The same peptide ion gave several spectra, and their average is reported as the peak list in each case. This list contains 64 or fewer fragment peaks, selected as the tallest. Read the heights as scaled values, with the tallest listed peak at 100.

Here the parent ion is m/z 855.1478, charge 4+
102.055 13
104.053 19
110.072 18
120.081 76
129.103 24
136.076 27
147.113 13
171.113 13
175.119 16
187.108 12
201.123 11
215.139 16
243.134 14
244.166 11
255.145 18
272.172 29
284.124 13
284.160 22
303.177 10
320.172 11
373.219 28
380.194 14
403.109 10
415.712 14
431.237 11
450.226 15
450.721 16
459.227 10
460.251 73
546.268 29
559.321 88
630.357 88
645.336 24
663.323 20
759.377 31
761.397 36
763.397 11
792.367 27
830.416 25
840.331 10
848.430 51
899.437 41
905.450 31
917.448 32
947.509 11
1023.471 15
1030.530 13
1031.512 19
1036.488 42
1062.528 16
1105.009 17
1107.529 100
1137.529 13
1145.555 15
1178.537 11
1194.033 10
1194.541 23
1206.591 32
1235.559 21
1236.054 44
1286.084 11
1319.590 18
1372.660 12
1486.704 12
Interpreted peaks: [(175.119, "y1 +R"), (272.172, "y2 +P"), (373.219, "y3 +T"), (460.251, "y4 +S"), (559.321, "y5 +V"), (630.357, "y6 +A"), (761.397, "y7 +M"), (848.430, "y8 +S"), (1062.528, "y10 +DV"), (1372.660, "y12 +YF"), (320.172, "b2 +RY"), (546.268, "b4 +PE"), (645.336, "b5 +V"), (759.377, "b6 +N"), (380.194, "b6(2+)"), (830.416, "b7 +A"), (415.712, "b7(2+)"), (917.448, "b8 +S"), (459.227, "b8(2+)"), (1030.530, "b9 +I"), (1145.555, "b10 +D"), (1023.471, "b18(2+)"), (1178.537, "b20(2+) +YF"), (1236.054, "b21(2+) +D"), (255.145, "y2-NH3"), (1286.084, "y23-NH3(2+)"), (899.437, "b8-H2O"), (450.226, "b8-H2O(2+)"), (171.113, "int AV"), (187.108, "int VS"), (201.123, "int SI"), (403.109, "int DGDD"), (102.055, "E immonium"), (104.053, "M immonium"), (110.072, "H immonium"), (120.081, "F immonium"), (136.076, "Y immonium"), (450.721, "b8-H2O(2+) M+1")]
Sequence: RYPEVNASIDGDDVVYHN[+0.9840]YFDVSMAVSTPR - 99%
Share of listed intensity explained: 65%; Residues the ladder does not order: R1-Y2, P3-E4, G11-N18, Y19-F20

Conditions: The sample was taken from Escherichia coli. Ion dissociation was performed by HCD.